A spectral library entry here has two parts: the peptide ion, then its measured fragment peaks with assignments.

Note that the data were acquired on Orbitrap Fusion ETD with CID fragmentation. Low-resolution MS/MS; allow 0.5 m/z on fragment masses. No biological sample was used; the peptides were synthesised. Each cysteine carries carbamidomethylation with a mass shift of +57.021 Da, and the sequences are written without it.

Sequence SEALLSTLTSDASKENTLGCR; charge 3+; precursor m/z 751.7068
'288.14' '0.12' [b3]
'383.27' '0.06' [b4-H2O]
'392.26' '0.08' [y3]
'401.22' '0.10' [b4]
'496.25' '0.07' [b5-H2O]
'505.27' '0.07' [y4]
'514.33' '0.14' [b5]
'550.34' '0.08'
'625.96' '0.09' [y11^2]
'669.49' '0.20' [y12^2]
'673.43' '0.06'
'674.31' '0.08'
'675.72' '0.07'
'676.43' '0.10'
'678.51' '0.06'
'702.44' '0.06'
'703.38' '0.06'
'720.08' '0.36' [y13^2]
'720.98' '0.07'
'723.50' '0.08'
'724.46' '0.11'
'725.47' '0.07'
'730.45' '0.08'
'733.42' '0.12'
'734.33' '0.25'
'735.48' '0.11'
'739.61' '0.10'
'740.29' '0.35'
'742.61' '0.11'
'743.41' '0.15'
'767.60' '0.06'
'776.51' '0.15' [y14^2]
'777.42' '0.06'
'818.10' '0.06'
'824.56' '0.06' [b16^2]
'827.06' '0.27' [y15^2]
'827.98' '0.08'
'844.02' '0.08'
'852.60' '0.09'
'853.52' '0.15'
'861.63' '0.18'
'862.52' '0.07'
'870.60' '1.00' [y16^2]
'871.48' '0.25'
'874.74' '0.06'
'875.51' '0.11'
'909.16' '0.08'
'917.81' '0.10'
'918.62' '0.18'
'922.73' '0.08'
'927.18' '0.90' [y17^2]
'927.98' '0.22'
'931.67' '0.07' [b18^2]
'974.60' '0.08'
'983.67' '0.38' [y18^2]
'984.58' '0.14'
'985.59' '0.09'
'1004.75' '0.08'
'1005.60' '0.12'
'1010.34' '0.11'
'1011.13' '0.06'
'1019.23' '0.59' [y19^2]
'1020.05' '0.25'
'1040.64' '0.06'
Confidence: 0.99

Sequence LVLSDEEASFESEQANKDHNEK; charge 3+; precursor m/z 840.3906
'326.36' '0.01'
'430.20' '0.01'
'527.22' '0.01'
'528.33' '0.01'
'644.36' '0.02'
'657.45' '0.01'
'683.39' '0.01'
'714.96' '0.01'
'732.16' '0.01'
'739.01' '0.01'
'758.14' '0.01'
'763.78' '0.05'
'769.79' '0.29' [y20^3]
'770.48' '0.04' [y6]
'786.51' '0.01'
'788.55' '0.02'
'796.72' '0.02'
'802.92' '0.03' [y21^3]
'804.14' '0.01'
'807.65' '0.01'
'808.57' '0.03'
'811.64' '0.01'
'812.44' '0.02'
'813.54' '0.01'
'821.53' '0.01'
'822.46' '0.06'
'823.42' '0.02'
'828.60' '0.02'
'831.07' '0.05'
'831.97' '0.05' [y14^2]
'867.37' '0.04'
'868.01' '0.04'
'932.11' '0.06' [y16^2]
'987.61' '0.02'
'996.62' '0.10' [y17^2]
'997.54' '0.01'
'1045.35' '0.01'
'1054.10' '0.15' [y18^2]
'1054.93' '0.02'
'1080.03' '0.01'
'1088.72' '0.05'
'1089.99' '0.01'
'1097.64' '0.46' [y19^2]
'1098.55' '0.04'
'1145.21' '0.11' [y20-H2O^2]
'1146.12' '0.01'
'1154.20' '1.00' [y20^2]
'1155.02' '0.07'
'1155.83' '0.01'
'1203.69' '0.02' [y21^2]
'1251.55' '0.01'
Confidence: 0.99

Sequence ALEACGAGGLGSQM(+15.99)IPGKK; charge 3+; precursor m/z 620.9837
'185.11' '0.03' [b2]
'314.19' '0.03'
'343.11' '0.02'
'359.20' '0.05'
'385.23' '0.02' [b4]
'415.34' '0.02'
'429.32' '0.02' [y4]
'458.86' '0.02'
'471.28' '0.02'
'493.22' '0.03'
'528.29' '0.05'
'545.29' '0.03' [b5]
'546.27' '0.07'
'547.59' '0.01'
'548.47' '0.02'
'553.95' '0.08' [y17-H2O^3 or y17-NH3^3]
'559.63' '0.12' [y17^3]
'560.41' '0.03'
'562.90' '0.02'
'564.03' '0.01'
'566.38' '0.03' [y11^2]
'572.98' '0.02'
'583.53' '0.01'
'584.56' '0.02'
'588.57' '0.02'
'589.44' '0.02'
'592.52' '0.01'
'593.55' '0.03'
'594.99' '0.11' [y12^2]
'595.98' '0.02'
'597.06' '0.02'
'597.73' '0.06'
'598.98' '0.02'
'600.12' '0.04'
'601.06' '0.03'
'602.01' '0.02'
'603.24' '0.05'
'604.17' '0.02'
'604.93' '0.03'
'606.14' '0.02'
'609.15' '0.05'
'610.05' '0.02'
'612.12' '0.08'
'612.94' '0.03'
'614.73' '0.03'
'615.46' '0.01'
'630.44' '0.02'
'659.06' '0.18' [y14^2]
'660.06' '0.05'
'673.31' '0.01'
'739.05' '0.25' [y15^2]
'740.00' '0.08'
'774.58' '0.45' [y16^2]
'775.35' '0.11'
'776.05' '0.04'
'807.57' '0.02'
'810.98' '0.02'
'817.62' '0.02'
'829.77' '0.05'
'830.62' '0.05'
'831.55' '0.02'
'839.12' '1.00' [y17^2]
'839.89' '0.29'
'840.55' '0.08'
Confidence: 0.99

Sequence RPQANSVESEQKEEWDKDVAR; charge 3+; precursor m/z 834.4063
'345.21' '0.62' [y3]
'460.27' '0.22' [y4]
'508.33' '0.15'
'574.38' '0.20' [y9^2]
'588.36' '0.93' [y5]
'589.38' '0.26' [y5 M+1]
'592.27' '0.16'
'638.54' '0.26' [y10^2]
'693.58' '0.37'
'694.31' '0.27'
'701.37' '0.48'
'702.47' '0.30'
'703.39' '0.42' [y6]
'725.46' '0.19'
'733.59' '0.47'
'742.53' '0.60' [b13^2]
'753.34' '0.32' [b7]
'754.34' '0.16' [b7 M+1]
'759.33' '0.24'
'761.47' '0.18'
'770.45' '0.23'
'777.46' '0.26'
'790.44' '0.15'
'793.60' '0.17'
'798.51' '0.23'
'799.38' '0.25'
'802.18' '0.23'
'803.00' '0.23'
'804.14' '0.15'
'807.11' '0.61' [b14^2]
'808.16' '0.17'
'810.51' '0.64' [y13^2]
'814.88' '0.28'
'816.44' '0.98'
'817.39' '0.35'
'822.78' '0.38'
'823.44' '0.16'
'825.62' '0.78'
'828.50' '0.18' [parent-H2O^3]
'882.43' '0.77' [b8]
'883.45' '0.31' [b8 M+1]
'889.42' '0.69' [y7]
'890.41' '0.26' [y7 M+1]
'948.67' '0.15' [b16-H2O^2]
'957.63' '1.00' [b16^2]
'958.49' '0.24'
'969.48' '0.19' [b9]
'1018.47' '0.65' [y8]
'1019.52' '0.33' [y8 M+1]
'1021.64' '0.22' [b17^2]
'1069.87' '0.18'
'1070.63' '0.49'
'1079.24' '0.90' [b18^2]
'1080.14' '0.30'
'1098.49' '0.73' [b10]
'1099.46' '0.35' [b10 M+1]
'1129.50' '0.20' [y9-H2O]
'1147.51' '0.90' [y9]
'1148.51' '0.49' [y9 M+1]
'1164.26' '0.37' [b20^2]
'1173.23' '0.26' [y20^2]
'1226.57' '0.55' [b11]
'1227.55' '0.29' [b11 M+1]
'1275.57' '0.26' [y10]
Confidence: 0.99

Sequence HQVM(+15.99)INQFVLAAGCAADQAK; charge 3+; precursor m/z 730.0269
'461.26' '0.36' [y4]
'557.43' '0.20' [b9^2]
'598.32' '0.18'
'603.30' '0.12' [y6]
'605.41' '0.13'
'614.02' '0.21' [b10^2]
'628.48' '0.17'
'630.37' '0.14'
'639.63' '0.13'
'641.55' '0.16'
'649.53' '0.58' [b11^2]
'650.45' '0.15'
'654.27' '0.20'
'663.63' '0.16'
'664.61' '0.21'
'670.83' '0.12'
'673.49' '0.17'
'676.51' '0.16'
'677.56' '0.14'
'678.57' '0.14'
'680.53' '0.14'
'685.05' '0.92' [b12^2]
'685.97' '0.22'
'687.01' '0.13'
'692.45' '0.17'
'693.57' '0.16'
'695.38' '0.12'
'697.83' '0.20'
'699.27' '0.13'
'701.46' '0.21'
'702.32' '0.27'
'707.58' '0.15'
'708.35' '0.24'
'709.15' '0.21'
'711.27' '0.45'
'712.38' '0.69'
'713.49' '0.47'
'715.31' '0.13'
'717.56' '0.18'
'718.33' '0.43'
'720.21' '0.21'
'721.05' '0.89'
'747.81' '0.12'
'754.27' '0.17'
'763.37' '0.17' [y7]
'796.42' '0.14'
'820.36' '0.65' [y8]
'821.34' '0.16' [y8 M+1]
'828.71' '0.14'
'855.56' '0.12'
'856.61' '0.14'
'862.41' '0.20'
'864.63' '0.80' [b16^2]
'889.47' '0.21'
'891.44' '0.28' [y9]
'892.36' '0.12' [y9 M+1]
'937.84' '0.20'
'962.36' '0.13' [y10 or y18^2]
'970.97' '0.32'
'972.26' '0.17'
'981.32' '0.13'
'986.12' '0.36' [b18^2]
'1021.65' '1.00' [b19^2]
'1069.55' '0.12'
Confidence: 0.99